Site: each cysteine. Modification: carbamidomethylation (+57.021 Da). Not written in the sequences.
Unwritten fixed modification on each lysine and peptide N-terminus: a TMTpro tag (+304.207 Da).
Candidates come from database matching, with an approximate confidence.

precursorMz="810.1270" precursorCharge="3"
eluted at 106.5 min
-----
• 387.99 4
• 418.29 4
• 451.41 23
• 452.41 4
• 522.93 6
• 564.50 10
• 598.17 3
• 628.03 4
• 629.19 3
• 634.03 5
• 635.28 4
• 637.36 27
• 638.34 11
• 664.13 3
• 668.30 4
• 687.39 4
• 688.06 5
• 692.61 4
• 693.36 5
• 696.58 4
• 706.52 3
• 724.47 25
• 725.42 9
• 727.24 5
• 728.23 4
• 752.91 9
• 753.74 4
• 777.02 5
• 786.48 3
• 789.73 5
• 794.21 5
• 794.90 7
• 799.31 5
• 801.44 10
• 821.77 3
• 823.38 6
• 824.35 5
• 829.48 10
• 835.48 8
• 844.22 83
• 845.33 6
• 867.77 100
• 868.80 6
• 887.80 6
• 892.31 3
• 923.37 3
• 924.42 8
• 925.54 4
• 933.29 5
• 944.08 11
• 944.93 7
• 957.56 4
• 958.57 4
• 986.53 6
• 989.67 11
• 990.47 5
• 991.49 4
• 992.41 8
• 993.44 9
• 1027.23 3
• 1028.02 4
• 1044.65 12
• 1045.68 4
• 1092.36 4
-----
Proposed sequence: IPEEALSPSYLTVCLK (secure, 99%)
PTMs: only the fixed ones
Formula: C98[13C]14H184N20[15N]4O32S
Matched intensity: 33%
Cleavages seen: 6 of 15
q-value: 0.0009
Protein match: E3 ubiquitin-protein ligase RNF213 (RNF213, Q63HN8)
Location: 835-850
Protein's organism: Homo sapiens
Observed mass: 2427.359 Da
Order not shown by the fragments: P2-S7, P8-L11, T12-V13
Identified fragments: 418.29 (b1) | 451.41 (y1) | 452.41 (y1 isotope) | 564.50 (y2) | 724.47 (y3) | 725.42 (y3 isotope) | 752.91 (b11++) | 844.22 (b13-H2O++ or b5) | 989.67 (b15++) | 1044.65 (b7) | 1045.68 (b7 isotope)

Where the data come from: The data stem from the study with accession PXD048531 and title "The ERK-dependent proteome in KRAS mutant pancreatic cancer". This sample is of Homo sapiens origin. The sample: material: cultured cells; health: pancreatic ductal adenocarcinoma (KRAS mutant); extract: total peptides (global proteome); multiplexed conditions: SCH772984 1 uM vs vehicle (DMSO), 1 h and 24 h; fraction: 16. Proteolysis was carried out with trypsin. The instrument in this experiment was Orbitrap Fusion Lumos; ions were fragmented by CID. Expect fragment mass errors of up to 0.5 m/z.